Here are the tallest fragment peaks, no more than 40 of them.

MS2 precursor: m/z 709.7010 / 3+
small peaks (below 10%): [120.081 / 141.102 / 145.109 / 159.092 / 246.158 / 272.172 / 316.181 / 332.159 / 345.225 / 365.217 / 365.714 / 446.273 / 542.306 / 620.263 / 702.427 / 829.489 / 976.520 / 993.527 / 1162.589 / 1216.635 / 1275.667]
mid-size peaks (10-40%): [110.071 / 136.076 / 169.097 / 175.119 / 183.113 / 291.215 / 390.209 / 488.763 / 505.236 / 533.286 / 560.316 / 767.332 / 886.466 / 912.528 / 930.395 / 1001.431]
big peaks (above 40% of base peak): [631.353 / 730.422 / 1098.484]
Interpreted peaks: y1 +R 175.119; y3 +SQ 390.209; y4 +D 505.236; y5 +N[+0.9840] 620.263; y6 +F 767.332; y7 +Y 930.395; y8 +A 1001.431; y9 +P 1098.484; b1 +[+144.1021]-T 246.158; b2 +V 345.225; b3 +T 446.273; b4 +N 560.316; b5 +A 631.353; b6 +V 730.422; b7 +V 829.489; b4-H2O 542.306; b8-H2O 912.528; a6 702.427; int PA-CO 141.102; int PA 169.097; int PAY 332.159; immonium F 120.081; immonium Y 136.076; cleaved tag 145.109
Putative peptide: [+144.1021]-TVTNAVVTVPAYFN[+0.9840]DSQR
Confidence: high
Other contenders: none
Monoisotopic mass: 2126.0766 Da | Precursor mass error: +2.2 ppm | Matched intensity: 77% | Protein's organism: Mus musculus | Neutral mass: 2126.081 Da | Order not shown by the fragments: T8-V9, S16-Q17

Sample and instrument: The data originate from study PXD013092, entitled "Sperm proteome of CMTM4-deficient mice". This one is from Mus musculus. Proteolytic enzyme: trypsin. Measurements were performed with Q Exactive as the instrument.